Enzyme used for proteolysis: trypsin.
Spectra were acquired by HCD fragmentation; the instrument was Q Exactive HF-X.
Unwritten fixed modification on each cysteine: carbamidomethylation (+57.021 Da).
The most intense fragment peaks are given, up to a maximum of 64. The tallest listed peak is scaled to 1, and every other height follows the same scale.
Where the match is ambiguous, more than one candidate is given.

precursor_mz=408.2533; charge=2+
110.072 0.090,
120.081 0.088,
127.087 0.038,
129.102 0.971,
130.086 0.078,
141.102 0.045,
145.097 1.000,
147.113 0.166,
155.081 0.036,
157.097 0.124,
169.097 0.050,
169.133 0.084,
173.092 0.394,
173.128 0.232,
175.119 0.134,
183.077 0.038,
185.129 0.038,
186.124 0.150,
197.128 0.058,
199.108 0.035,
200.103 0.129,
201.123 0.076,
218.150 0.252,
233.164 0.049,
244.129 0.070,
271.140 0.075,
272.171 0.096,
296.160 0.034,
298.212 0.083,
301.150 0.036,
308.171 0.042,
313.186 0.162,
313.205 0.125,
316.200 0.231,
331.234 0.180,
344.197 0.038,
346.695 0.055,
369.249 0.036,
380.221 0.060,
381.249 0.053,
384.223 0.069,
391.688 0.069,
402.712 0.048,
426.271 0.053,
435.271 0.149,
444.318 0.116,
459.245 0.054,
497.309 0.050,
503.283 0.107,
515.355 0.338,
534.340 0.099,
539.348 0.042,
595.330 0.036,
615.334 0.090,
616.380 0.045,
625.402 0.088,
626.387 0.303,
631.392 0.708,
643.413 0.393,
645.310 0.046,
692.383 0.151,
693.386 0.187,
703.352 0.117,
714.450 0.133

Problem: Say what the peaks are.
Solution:
147.113	y(1) +K
218.150	y(2) +A
331.234	y(3) +L
444.318	y(4) +L
515.355	y(5) +A
643.413	y(6) +Q
714.450	y(7) +A
173.092	b(2) +TA
301.150	b(3) +Q
129.102	y(1)-H2O
130.086	y(1)-NH3
201.123	y(2)-NH3
626.387	y(6)-NH3
155.081	b(2)-H2O
145.097	a(2)
271.140	internal AQA
298.212	internal ALL
313.186	internal QAL
369.249	internal ALLA
384.223	internal AQAL
426.271	internal QALL

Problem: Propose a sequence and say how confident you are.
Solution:
1) TAQALLAK [99%]

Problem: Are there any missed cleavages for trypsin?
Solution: No, none.

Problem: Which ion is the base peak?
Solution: m/z 145.097 is assigned as a(2), that is, the first 2 residues (TA), charge 1+, minus CO.

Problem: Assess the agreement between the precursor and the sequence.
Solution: The theoretical m/z is 408.2529, which gives an error of +1.0 ppm.

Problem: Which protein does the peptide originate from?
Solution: Nuclear localization sequence binding protein (A0A0F7SP83), residues 305 to 312.